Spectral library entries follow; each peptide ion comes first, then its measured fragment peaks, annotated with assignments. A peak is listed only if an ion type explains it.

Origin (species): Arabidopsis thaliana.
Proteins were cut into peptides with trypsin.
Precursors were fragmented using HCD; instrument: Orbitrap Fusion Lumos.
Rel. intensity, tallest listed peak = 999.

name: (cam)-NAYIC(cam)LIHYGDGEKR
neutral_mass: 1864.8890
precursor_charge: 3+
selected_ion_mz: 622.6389
MZ	I(rel)	annotation
110.072	259	imm(H)
136.076	993	imm(Y)
144.077	255	a_1
172.072	324	b_1
175.119	692	y_1
215.115	807	a_2
243.110	581	b_2
246.128	212	int IC(cam)-CO
249.159	303	int YI-CO
274.124	333	int IC(cam)
277.155	156	int YI
303.214	374	y_2
387.206	312	int IC(cam)L
437.188	235	int YIC(cam)
481.228	438	y_8(2+)
489.279	394	y_4
537.770	88	y_9(2+)
538.274	93	y_9(2+) isotope
550.272	173	int YIC(cam)L
594.316	163	y_10(2+)
661.331	581	y_6
665.821	153	y_11-NH3(2+)
674.329	786	y_11(2+)
730.870	609	y_12(2+)
812.400	489	y_13(2+)
824.391	895	y_7
961.454	999	y_8
1074.534	493	y_9
1187.633	159	y_10
1347.652	154	y_11
Probability: 0.85

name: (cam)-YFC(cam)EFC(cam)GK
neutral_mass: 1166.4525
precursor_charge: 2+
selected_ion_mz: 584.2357
MZ	I(rel)	annotation
120.081	139	imm(F)
129.103	54	y_1-H2O
130.087	17	y_1-NH3
133.043	52	imm(C(cam))
136.076	108	imm(Y)
147.113	35	y_1
186.124	19	y_2-H2O
193.098	999	a_1
204.135	88	y_2
262.087	23	int C(cam)E-CO
290.081	107	int C(cam)E
308.107	56	int FC(cam)
340.166	299	a_2
347.140	18	y_3-NH3
364.166	242	y_3
368.162	23	b_2
419.137	14	int FC(cam)E-H2O
437.149	130	int FC(cam)E
511.235	195	y_4
528.192	10	b_3
597.181	31	int C(cam)EFC(cam)
622.264	55	y_5-H2O
640.277	119	y_5
783.289	54	y_6-NH3
800.309	455	y_6
947.377	233	y_7
Probability: 0.85